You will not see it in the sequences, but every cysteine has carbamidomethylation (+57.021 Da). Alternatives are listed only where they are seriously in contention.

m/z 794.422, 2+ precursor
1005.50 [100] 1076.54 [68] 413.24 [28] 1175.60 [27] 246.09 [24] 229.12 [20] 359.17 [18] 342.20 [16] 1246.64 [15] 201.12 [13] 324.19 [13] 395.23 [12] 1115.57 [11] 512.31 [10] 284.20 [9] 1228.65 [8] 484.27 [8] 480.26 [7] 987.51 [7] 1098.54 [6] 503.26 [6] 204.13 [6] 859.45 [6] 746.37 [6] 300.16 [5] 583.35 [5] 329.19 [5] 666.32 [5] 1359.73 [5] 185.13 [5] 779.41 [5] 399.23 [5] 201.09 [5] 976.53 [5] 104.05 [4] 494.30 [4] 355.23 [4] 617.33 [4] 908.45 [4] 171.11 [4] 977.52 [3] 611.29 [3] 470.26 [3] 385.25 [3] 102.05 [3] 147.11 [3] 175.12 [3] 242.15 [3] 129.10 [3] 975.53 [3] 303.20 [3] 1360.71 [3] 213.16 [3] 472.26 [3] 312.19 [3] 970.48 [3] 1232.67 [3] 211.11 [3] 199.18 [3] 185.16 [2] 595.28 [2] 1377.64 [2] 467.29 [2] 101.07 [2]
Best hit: EVLAVAPEIADAAYR [99%]
Modifications: none
Formula: C71H114N18O23
Calculated monoisotopic mass: 1586.8304 Da
Share of listed intensity explained: 70%
Source protein: Aldolase (RL1161, Q1MK52)
Species: Rhizobium johnstonii
Matched peaks:
102.05 → a1
171.11 → AV internal
175.12 → y1
185.13 → LA internal
185.16 → VL-CO internal
201.12 → a2
211.11 → b2-H2O
213.16 → VL internal
229.12 → b2
242.15 → AVA internal
284.20 → VLA internal
300.16 → IAD internal
324.19 → b3-H2O
342.20 → b3
355.23 → LAVA internal
395.23 → b4-H2O
413.24 → b4
480.26 → y4
494.30 → b5-H2O
503.26 → y9²⁺
512.31 → b5
583.35 → b6
595.28 → y5
666.32 → y6
779.41 → y7
908.45 → y8
1005.50 → y9
1076.54 → y10
1175.60 → y11
1246.64 → y12
1359.73 → y13

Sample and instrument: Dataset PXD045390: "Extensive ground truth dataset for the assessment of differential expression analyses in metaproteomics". Proteins were cut into peptides with trypsin. Tandem mass spectra were obtained on Orbitrap Exploris 480 by means of HCD fragmentation.